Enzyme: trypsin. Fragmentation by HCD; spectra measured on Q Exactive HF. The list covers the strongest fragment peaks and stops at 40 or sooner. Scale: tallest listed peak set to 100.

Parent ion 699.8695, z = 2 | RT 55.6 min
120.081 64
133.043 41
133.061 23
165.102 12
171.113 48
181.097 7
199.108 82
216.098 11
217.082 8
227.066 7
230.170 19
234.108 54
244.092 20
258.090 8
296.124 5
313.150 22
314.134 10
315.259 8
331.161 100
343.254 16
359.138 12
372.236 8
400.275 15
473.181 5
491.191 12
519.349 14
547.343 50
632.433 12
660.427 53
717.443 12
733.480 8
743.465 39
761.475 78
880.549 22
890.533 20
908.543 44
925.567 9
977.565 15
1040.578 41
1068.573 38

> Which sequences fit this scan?
* [TMT6plex]-LGFLTFC[Carbamidomethyl]PTN [99%]

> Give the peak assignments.
m/z 120.081: imm. F
m/z 133.043: imm. C(cam)
m/z 133.061: y1
m/z 171.113: internal-PT-CO
m/z 181.097: internal-PT-H2O
m/z 199.108: internal-PT
m/z 216.098: y2-H2O
m/z 217.082: y2-NH3
m/z 230.170: tag ion
m/z 234.108: y2
m/z 258.090: internal-C[Carbamidomethyl]P
m/z 313.150: y3-H2O
m/z 314.134: y3-NH3
m/z 315.259: a1
m/z 331.161: y3
m/z 343.254: b1
m/z 359.138: internal-C[Carbamidomethyl]PT
m/z 400.275: b2
m/z 473.181: y4-H2O
m/z 491.191: y4
m/z 519.349: a3
m/z 547.343: b3
m/z 632.433: a4
m/z 660.427: b4
m/z 733.480: a5
m/z 743.465: b5-H2O
m/z 761.475: b5
m/z 880.549: a6
m/z 890.533: b6-H2O
m/z 908.543: b6
m/z 1040.578: a7
m/z 1068.573: b7

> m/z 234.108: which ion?
Assignment for m/z 234.108: y2, i.e. the last 2 residues (TN), charge 1+.

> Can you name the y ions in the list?
y1, y2, y3 and y4.

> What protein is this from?
Arginine kinase (Q9NH48), residues 265 to 274.